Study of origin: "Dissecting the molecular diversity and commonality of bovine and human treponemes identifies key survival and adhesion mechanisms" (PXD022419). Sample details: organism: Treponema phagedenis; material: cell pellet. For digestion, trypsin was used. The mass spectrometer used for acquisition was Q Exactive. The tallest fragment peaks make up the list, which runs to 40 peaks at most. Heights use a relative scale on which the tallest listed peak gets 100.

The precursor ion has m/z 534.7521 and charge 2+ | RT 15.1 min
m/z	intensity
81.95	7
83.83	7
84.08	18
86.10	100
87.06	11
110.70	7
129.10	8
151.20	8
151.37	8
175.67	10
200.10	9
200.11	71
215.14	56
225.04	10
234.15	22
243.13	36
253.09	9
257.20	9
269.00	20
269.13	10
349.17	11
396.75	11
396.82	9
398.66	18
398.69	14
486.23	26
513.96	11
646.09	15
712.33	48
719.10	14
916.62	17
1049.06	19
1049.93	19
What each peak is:
  234.15 y2
  349.17 y3
  486.23 y4
  712.33 y6
  243.13 b2
  129.10 y1-H2O
  215.14 a2
  253.09 internal HD
  84.08 K-NH3 immonium
  86.10 L/I immonium
  87.06 N immonium
Candidate sequences:
  LENPEHDSK (firm, 99%)
Formula: C44H69N13O18 | Precursor error: +1.2 ppm | Share of listed intensity explained: 52% | Bonds covered: 5 of 8 | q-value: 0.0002